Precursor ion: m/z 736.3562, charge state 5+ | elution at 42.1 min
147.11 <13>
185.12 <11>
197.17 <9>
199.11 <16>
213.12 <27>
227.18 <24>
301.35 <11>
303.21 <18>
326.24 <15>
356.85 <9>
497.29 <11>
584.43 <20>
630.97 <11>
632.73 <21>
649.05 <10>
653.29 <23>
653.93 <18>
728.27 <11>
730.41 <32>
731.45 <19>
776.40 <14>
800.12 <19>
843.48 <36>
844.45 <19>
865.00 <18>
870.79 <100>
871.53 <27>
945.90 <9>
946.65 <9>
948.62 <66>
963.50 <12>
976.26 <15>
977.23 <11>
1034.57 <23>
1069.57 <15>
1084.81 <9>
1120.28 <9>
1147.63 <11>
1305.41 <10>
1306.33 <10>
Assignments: 147.11 = y1 | 301.35 = y3 | 976.26 = y19(2+) | 1084.81 = y21(2+) | 1120.28 = y22(2+) | 800.12 = y24(3+) | 1305.41 = y26(2+) | 870.79 = y26(3+) | 945.90 = y28(3+) | 730.41 = b6 | 843.48 = b7 | 1069.57 = b9 | 227.18 = y2-NH3 | 1034.57 = b20-H2O(2+) | 497.29 = y5 or b4-H2O | 776.40 = y23(3+) or y8-H2O | 731.45 = b6 13C | 844.45 = b7 13C
Possible identities: {"RTEQSQLPEPDASACNPSSSREDSSHSLALPVGPK": "90%"}
Formula: C151H245N47O58S
Matched intensity: 50%
Protein match: Junctional cadherin 5-associated protein (Jcad, Q5DTX6)

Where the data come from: Sample species: Mus musculus. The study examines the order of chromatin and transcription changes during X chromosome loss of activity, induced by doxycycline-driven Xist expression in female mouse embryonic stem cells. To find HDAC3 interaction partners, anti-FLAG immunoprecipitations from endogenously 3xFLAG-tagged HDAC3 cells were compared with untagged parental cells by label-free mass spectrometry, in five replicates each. Experimental condition: strain: TX1072 female embryonic stem cell line or derived clone; material: embryonic stem cell nuclear extract; extract: anti-FLAG immunoprecipitation, on-bead digest. Digestion was done with trypsin. The instrument was Orbitrap Fusion, and the fragmentation method was HCD. Fragments were measured at unit resolution, so match them within 0.5 m/z.